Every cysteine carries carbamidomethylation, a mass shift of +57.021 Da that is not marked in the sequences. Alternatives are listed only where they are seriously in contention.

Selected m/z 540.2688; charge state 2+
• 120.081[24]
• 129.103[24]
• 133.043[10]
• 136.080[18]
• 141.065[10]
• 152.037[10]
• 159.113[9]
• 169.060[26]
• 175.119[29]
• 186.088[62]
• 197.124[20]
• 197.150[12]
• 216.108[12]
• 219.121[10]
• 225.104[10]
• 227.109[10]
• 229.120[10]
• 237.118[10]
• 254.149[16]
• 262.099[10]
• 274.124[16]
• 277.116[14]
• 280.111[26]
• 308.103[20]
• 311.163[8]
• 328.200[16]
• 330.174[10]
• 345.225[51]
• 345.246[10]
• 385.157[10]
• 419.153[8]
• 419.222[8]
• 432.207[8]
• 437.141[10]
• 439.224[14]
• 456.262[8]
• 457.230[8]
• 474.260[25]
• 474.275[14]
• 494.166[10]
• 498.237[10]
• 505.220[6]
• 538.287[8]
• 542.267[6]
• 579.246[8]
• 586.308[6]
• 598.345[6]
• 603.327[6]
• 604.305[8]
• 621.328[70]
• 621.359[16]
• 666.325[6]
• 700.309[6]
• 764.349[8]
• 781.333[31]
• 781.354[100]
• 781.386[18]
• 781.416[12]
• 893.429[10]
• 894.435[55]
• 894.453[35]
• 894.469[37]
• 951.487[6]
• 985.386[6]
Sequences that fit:
1. GQLCFEGLR (prob. 99%)
Modified residues: only the fixed ones; Monoisotopic mass: 1078.5230 Da; Intensity explained: 49%; Cleavages seen: 6 of 8; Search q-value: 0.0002; Protein: Plectin (Plec, Q9QXS1); Residues: 3114-3122; Taxon: Mus musculus; Residues the ladder does not order: G1-Q2, G7-L8
Ions assigned: 120.08 is F immonium; 133.04 is C(cam) immonium; 169.06 is b2-17; 175.12 is y1; 186.09 is b2; 229.12 is y4-17^2; 274.12 is int LC; 277.12 is int FE; 328.20 is y3-17; 345.23 is y3; 439.22 is y7-17^2; 456.26 is y4-18; 474.26 is y4; 494.17 is int CFEG; 603.33 is y5-18; 604.31 is y5-17; 621.33 is y5; 764.35 is y6-17; 781.35 is y6; 894.45 is y7

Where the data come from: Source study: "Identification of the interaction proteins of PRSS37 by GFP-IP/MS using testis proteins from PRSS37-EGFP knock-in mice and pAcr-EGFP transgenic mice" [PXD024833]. The sample was obtained from Mus musculus. Testis lysates immunoprecipitated with anti-GFP mAb magnetic beads; SDS elution, TCA precipitation, reduction/alkylation, trypsin digestion; nanoLC C18 90 min gradient on TripleTOF 5600, IDA mode. Conditions of this sample: material: testis; genotype: pAcr-EGFP transgenic; extract: anti-GFP immunoprecipitation. Proteins were proteolysed with trypsin. Instrument of acquisition: TripleTOF 5600.